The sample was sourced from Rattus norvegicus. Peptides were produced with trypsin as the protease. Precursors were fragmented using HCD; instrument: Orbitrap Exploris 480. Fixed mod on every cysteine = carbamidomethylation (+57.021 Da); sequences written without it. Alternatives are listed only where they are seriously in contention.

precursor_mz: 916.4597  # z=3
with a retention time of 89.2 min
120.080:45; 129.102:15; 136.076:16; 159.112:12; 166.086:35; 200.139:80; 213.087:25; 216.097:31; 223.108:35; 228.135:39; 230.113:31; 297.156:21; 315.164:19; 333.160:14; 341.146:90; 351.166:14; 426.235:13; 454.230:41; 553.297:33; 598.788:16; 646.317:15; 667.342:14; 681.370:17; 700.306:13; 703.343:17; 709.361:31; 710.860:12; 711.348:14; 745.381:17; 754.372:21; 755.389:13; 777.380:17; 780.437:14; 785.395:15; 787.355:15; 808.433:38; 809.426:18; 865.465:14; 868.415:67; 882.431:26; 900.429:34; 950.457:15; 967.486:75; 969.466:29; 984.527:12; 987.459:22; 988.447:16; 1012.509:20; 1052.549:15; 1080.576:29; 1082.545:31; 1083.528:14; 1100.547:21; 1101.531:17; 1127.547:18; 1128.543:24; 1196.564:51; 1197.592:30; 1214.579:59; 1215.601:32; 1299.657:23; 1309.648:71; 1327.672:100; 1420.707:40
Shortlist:
  NLSLSGHVGFDSLPDQLVNKSTSQGF | high, 99%
Molecular formula: C120H187N33O41; Precursor mass error: +0.4 ppm; Intensity explained: 71%; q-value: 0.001; Neutral mass: 2746.357 Da
Peak assignments:
  120.080 immonium F
  166.086 y(1)
  200.139 a(2)
  213.087 int. PD
  216.097 int. SQ
  223.108 y(2)
  228.135 b(2)
  297.156 b(3)-18
  315.164 b(3)
  341.146 int. PDQ
  351.166 y(3)
  454.230 int. LPDQ
  553.297 int. PDQLV
  598.788 b(12)-18(2+)
  667.342 int. PDQLVN
  681.370 a(7)
  709.361 b(7)
  710.860 y(13)(2+)
  754.372 y(7)
  780.437 a(8)
  808.433 b(8)
  868.415 y(8)
  882.431 b(17)-17(2+)
  950.457 y(9)-17
  967.486 y(9)
  984.527 a(10)
  1012.509 b(10)
  1052.549 b(20)-18(2+)
  1080.576 y(10)
  1127.547 b(11)
  1128.543 b(11)+i
  1196.564 b(12)-18
  1214.579 b(12)
  1309.648 b(13)-18
  1327.672 b(13)
  1420.707 y(13)